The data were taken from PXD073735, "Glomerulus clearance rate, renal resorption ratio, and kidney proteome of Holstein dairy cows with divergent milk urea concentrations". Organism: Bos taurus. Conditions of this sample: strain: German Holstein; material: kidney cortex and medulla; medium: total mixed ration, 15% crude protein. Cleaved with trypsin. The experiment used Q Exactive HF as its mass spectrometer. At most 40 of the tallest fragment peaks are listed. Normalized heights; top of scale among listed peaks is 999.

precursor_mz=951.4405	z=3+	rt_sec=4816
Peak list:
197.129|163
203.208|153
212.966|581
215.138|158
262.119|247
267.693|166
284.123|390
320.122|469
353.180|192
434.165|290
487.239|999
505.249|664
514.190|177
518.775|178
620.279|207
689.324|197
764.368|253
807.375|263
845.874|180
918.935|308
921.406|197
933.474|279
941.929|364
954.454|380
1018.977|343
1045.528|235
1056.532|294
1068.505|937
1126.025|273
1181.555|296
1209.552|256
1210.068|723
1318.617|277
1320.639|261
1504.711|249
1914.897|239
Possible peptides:
* DGFNPADVEAGLYGQHLYVWDW[Oxidation]QR (40%)
Ion assignments:
262.119  internal-FN
284.123  internal-PAD
320.122  b3+
434.165  b4+
487.239  y3-H2O+
505.249  y3+
514.190  b5-NH3+
620.279  y4+
918.935  y14++
954.454  y15++
1018.977  y16++
1068.505  y17++
1126.025  y18++
1181.555  y8+
1210.068  y20++
1318.617  y9+